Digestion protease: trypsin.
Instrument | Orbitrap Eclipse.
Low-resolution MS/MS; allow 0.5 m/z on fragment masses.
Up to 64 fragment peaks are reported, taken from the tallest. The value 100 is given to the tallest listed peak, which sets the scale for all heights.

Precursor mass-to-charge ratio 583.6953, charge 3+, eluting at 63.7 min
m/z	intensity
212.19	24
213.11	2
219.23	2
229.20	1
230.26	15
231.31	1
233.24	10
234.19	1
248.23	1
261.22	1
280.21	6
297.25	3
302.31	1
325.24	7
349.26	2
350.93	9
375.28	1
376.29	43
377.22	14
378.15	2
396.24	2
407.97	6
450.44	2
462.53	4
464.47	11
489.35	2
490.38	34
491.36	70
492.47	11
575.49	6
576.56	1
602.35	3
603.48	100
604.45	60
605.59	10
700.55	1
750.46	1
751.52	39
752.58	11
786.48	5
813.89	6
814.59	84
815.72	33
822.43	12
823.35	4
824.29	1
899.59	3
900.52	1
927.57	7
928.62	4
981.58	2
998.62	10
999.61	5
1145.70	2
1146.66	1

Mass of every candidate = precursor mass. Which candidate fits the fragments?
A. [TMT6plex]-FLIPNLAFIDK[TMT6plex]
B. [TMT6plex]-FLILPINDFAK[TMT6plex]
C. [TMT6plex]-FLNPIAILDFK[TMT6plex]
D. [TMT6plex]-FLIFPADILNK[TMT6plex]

Candidate A. Match counts for b and y ions: 14 for A, 8 for B, 8 for C and 8 for D.

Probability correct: 99%
Identified fragments:
350.93,b4²⁺
376.29,y1
407.97,b5²⁺
464.47,b6²⁺
490.38,b2
491.36,y2
492.47,y2 iso1
575.49,a3
603.48,b3
604.45,y3
605.59,y3 iso1
700.55,b4
751.52,y4
752.58,y4 iso1
814.59,b5
815.72,b5 iso1
822.43,y5
823.35,y5 iso1
927.57,b6
928.62,b6 iso1
998.62,b7
999.61,b7 iso1
1145.70,b8